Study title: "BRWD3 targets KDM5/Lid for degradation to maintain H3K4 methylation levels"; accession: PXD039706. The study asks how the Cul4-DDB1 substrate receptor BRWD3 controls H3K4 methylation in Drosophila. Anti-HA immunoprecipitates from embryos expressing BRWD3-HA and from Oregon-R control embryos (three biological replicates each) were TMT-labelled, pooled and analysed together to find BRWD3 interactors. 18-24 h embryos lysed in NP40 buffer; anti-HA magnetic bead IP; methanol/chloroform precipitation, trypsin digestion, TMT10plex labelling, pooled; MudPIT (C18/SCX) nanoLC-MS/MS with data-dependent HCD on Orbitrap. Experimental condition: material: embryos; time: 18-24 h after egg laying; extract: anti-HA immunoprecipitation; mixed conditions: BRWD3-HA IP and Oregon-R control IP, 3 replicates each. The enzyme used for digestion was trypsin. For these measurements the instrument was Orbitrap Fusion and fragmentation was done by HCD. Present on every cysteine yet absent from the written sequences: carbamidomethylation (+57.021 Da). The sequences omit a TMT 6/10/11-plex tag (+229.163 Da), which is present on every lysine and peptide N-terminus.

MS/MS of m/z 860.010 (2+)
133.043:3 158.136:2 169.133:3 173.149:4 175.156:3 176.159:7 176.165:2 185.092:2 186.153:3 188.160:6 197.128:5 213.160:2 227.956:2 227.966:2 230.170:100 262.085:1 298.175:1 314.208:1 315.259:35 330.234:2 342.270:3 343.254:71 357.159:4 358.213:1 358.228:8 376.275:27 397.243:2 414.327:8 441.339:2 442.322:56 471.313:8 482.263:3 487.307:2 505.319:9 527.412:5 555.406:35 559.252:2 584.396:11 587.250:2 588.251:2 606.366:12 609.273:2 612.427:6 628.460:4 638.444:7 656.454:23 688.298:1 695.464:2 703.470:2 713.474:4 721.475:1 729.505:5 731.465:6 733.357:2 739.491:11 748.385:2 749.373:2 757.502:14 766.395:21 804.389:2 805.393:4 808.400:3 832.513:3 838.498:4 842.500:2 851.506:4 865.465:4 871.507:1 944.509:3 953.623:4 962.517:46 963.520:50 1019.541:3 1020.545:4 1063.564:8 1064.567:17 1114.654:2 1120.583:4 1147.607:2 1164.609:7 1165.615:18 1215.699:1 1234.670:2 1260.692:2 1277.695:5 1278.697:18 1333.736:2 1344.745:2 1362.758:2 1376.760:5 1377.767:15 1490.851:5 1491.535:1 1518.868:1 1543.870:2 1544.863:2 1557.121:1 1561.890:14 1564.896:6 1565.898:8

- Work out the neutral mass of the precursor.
  The neutral mass is 1718.005 Da, from (m/z − 1.00728) × 2.

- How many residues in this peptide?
  Residues: 11.

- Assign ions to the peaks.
  376.275 y1 +K | 505.319 y2 +E | 606.366 y3 +T | 766.395 y4 +C | 865.465 y5 +V | 962.517 y6 +P | 1063.564 y7 +T | 1164.609 y8 +T | 1277.695 y9 +L | 1376.760 y10 +V | 343.254 b1 +I | 442.322 b2 +V | 555.406 b3 +L | 656.454 b4 +T | 757.502 b5 +T | 953.623 b7 +PV | 487.307 y2-H2O | 748.385 y4-H2O | 749.373 y4-NH3 | 944.509 y6-H2O | 638.444 b4-H2O | 739.491 b5-H2O | 315.259 a1 | 414.327 a2 | 527.412 a3 | 628.460 a4 | 729.505 a5 | 169.133 int(PV-CO) | 197.128 int(PV) | 213.160 int(VL) | 262.085 int(CT) | 298.175 int(TPV) | 314.208 int(VLT) | 357.159 int(PVC) | 587.250 int(PVCTE) | 133.043 C(cam) immonium | 230.170 whole tag | 963.520 y6 iso1

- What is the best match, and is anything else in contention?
  IVLTTPVCTEK
Estimated confidence: 0.99
Also possible: n/a